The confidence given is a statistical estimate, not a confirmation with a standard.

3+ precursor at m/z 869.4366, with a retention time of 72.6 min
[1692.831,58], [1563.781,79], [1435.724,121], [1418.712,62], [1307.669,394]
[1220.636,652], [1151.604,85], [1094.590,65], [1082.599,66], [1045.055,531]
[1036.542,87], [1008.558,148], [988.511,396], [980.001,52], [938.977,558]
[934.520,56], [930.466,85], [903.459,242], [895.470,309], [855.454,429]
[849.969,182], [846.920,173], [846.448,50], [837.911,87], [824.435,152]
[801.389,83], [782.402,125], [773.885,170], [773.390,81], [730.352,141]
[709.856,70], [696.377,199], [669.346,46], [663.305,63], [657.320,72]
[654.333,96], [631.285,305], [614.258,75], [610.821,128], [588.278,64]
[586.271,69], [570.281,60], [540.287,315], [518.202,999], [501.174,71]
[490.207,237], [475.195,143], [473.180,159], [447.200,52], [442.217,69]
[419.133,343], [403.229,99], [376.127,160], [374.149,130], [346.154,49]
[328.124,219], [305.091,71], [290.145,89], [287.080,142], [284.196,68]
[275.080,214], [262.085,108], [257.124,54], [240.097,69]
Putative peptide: (carb)-TC(cam)NVLVALEQQSPDIAQGVHLDR [99%]
Chemical formula: C109H180N34O38S
Error: -1.5 ppm
Intensity explained: 79%
Bonds covered: 18 of 22
Organism: Homo sapiens
Precursor neutral mass: 2605.288 Da
Residues the ladder does not order: T1-C2, P13-D14, G18-V19, D22-R23
Assignments:
[1692.831,58] "y15", [1563.781,79] "y14", [1435.724,121] "y13", [1418.712,62] "none", [1307.669,394] "y12"
[1220.636,652] "y11", [1151.604,85] "y21^2", [1094.590,65] "y20^2", [1082.599,66] "none", [1045.055,531] "y19^2"
[1036.542,87] "y19-NH3^2", [1008.558,148] "y9", [988.511,396] "y18^2", [980.001,52] "y18-NH3^2", [938.977,558] "y17^2"
[934.520,56] "none", [930.466,85] "y17-NH3^2", [903.459,242] "y16^2", [895.470,309] "y8", [855.454,429] "none"
[849.969,182] "none", [846.920,173] "y15^2", [846.448,50] "none", [837.911,87] "y15-H2O^2", [824.435,152] "y7"
[801.389,83] "b7", [782.402,125] "y14^2", [773.885,170] "y14-NH3^2", [773.390,81] "y14-H2O^2", [730.352,141] "b6"
[709.856,70] "y13-NH3^2", [696.377,199] "y6", [669.346,46] "none", [663.305,63] "none", [657.320,72] "none"
[654.333,96] "y12^2", [631.285,305] "b5", [614.258,75] "b5-NH3", [610.821,128] "y11^2", [588.278,64] "none"
[586.271,69] "none", [570.281,60] "none", [540.287,315] "y4", [518.202,999] "b4", [501.174,71] "b4-NH3"
[490.207,237] "a4", [475.195,143] "none", [473.180,159] "none", [447.200,52] "none", [442.217,69] "none"
[419.133,343] "b3", [403.229,99] "y3", [376.127,160] "none", [374.149,130] "int(C(cam)NV)", [346.154,49] "none"
[328.124,219] "none", [305.091,71] "b2", [290.145,89] "y2", [287.080,142] "b2-H2O", [284.196,68] "int(LVA)"
[275.080,214] "int(C(cam)N)", [262.085,108] "none", [257.124,54] "int(QQ)", [240.097,69] "none"

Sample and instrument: The material is from Homo sapiens. Experimental condition: strain: BT-474; material: cultured breast cancer cells; extract: full proteome, hydrophilic strong anion exchange fractionation; fraction: 10. Cleaved with trypsin. MS/MS fragmentation: HCD.